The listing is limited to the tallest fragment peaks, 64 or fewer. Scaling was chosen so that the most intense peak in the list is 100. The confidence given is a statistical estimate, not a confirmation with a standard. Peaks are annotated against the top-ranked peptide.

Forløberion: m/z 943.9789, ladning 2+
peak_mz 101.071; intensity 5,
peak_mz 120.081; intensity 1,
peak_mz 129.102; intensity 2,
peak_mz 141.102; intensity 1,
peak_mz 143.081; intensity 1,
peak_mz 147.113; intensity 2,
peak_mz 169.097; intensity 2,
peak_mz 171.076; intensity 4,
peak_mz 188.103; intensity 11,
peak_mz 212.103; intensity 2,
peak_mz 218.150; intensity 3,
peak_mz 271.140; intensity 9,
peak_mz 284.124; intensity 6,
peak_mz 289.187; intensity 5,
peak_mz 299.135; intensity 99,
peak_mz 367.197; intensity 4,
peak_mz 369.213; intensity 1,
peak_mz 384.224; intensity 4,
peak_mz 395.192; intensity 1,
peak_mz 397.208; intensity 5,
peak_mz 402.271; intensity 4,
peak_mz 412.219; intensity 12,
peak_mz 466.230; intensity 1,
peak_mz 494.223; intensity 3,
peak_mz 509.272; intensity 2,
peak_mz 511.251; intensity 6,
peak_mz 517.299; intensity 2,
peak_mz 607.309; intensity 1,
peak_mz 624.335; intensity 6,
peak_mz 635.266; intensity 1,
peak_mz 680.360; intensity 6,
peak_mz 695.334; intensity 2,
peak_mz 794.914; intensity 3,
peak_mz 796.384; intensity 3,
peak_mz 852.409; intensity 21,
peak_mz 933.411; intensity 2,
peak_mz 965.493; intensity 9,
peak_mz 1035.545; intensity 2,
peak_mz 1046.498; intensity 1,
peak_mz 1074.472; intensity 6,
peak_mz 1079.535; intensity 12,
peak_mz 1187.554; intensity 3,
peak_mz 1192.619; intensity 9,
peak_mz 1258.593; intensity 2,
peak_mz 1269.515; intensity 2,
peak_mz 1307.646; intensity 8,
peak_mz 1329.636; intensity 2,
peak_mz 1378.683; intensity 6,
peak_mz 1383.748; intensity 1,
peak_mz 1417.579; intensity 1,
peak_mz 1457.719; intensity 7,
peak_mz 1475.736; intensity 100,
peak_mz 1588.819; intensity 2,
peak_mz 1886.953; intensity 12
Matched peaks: 1475.736 y14 | 299.135 b3 | 852.409 y8 | 412.219 b4 | 1079.535 y10 | 1886.953 precursor | 1192.619 y11 | 271.140 a3 | 965.493 y9 | 1307.646 y12 | 1457.719 y14-H2O | 624.335 internal PADLNI | 284.124 internal PAD | 1378.683 y13 | 511.251 internal PADLN | 680.360 y6 | 289.187 y3 | 101.071 Q immonium | 397.208 internal LPAD | 384.224 a4 | 171.076 b2 | 402.271 y4 | 218.150 y2 | 794.914 y15²⁺ | 147.113 y1 | 509.272 b5 | 1588.819 y15 | 129.102 y1-H2O | 517.299 y5 | 169.097 internal PA | 1035.545 b10 | 695.334 b7 | 141.102 internal PA-CO | 395.192 b4-NH3 | 143.081 a2
Rank 1: (+26)-SGQLPADLNIGDYDIAAK, 85%; alternatively another sequence or form, 15%
Modifications: an acetaldehyde adduct on the N-terminus
Calculated mass: 1885.9422 Da
Precursor mass error: +0.6 ppm
Intensity explained: 89%
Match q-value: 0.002
Measured neutral mass: 1885.943 Da
Order taken from the database: S1-G2, G11-D12

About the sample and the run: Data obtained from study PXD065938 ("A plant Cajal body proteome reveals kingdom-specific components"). The sample under study is from Nicotiana benthamiana. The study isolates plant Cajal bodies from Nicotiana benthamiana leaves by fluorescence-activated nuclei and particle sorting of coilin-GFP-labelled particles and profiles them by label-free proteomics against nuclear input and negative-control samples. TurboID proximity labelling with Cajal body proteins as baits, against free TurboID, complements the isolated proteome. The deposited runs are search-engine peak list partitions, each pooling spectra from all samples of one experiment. Proteolysis: trypsin. The peak lists were processed by MaxQuant, which moves fragments of known charge to their 1+ m/z.